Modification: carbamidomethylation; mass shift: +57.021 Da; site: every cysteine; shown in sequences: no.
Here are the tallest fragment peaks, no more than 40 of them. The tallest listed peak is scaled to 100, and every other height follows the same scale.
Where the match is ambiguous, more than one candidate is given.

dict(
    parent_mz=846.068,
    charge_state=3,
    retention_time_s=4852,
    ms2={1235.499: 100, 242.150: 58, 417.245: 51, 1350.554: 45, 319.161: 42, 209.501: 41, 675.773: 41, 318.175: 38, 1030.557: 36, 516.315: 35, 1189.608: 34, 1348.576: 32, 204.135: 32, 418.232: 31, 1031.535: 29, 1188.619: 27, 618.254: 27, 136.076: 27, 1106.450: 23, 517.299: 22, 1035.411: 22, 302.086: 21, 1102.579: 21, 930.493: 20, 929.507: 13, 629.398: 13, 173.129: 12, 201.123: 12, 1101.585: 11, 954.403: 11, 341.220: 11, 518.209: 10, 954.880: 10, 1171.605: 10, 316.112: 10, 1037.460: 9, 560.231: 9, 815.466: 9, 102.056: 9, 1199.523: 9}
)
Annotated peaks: 204.135 = y2 +GK | 318.175 = y3 +N | 417.245 = y4 +V | 516.315 = y5 +V | 629.398 = y6 +L | 929.507 = y9 +DNA | 1030.557 = y10 +T | 1101.585 = y11 +A | 1188.619 = y12 +S | 1035.411 = b9 | 518.209 = b9++ | 1106.450 = b10 +A | 1235.499 = b11 +E | 618.254 = b11++ | 1348.576 = b12 +I | 954.403 = b18++ | 1171.605 = y12-NH3 | 173.129 = internal-IS-CO | 201.123 = internal-IS | 316.112 = internal-DAE | 102.056 = immonium E | 136.076 = immonium Y
Sequence: YDTAHGQFDAEISATDNALVVNGK (99%)
Formula: C109H166N30O40
Intensity explained: 55%
Observed mass: 2535.182 Da
Stretches of unproven order: Y1-D9, D16-A18, G23-K24

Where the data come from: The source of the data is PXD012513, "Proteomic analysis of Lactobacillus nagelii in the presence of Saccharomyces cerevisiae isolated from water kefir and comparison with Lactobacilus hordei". Recorded for this sample: organism: Liquorilactobacillus hordei; strain: TMW 1.1822; material: whole culture cells; treatment: none (single culture); time: 10 hour; medium: water kefir medium. The digestion used trypsin. MS/MS on Q Exactive HF, fragmentation by HCD.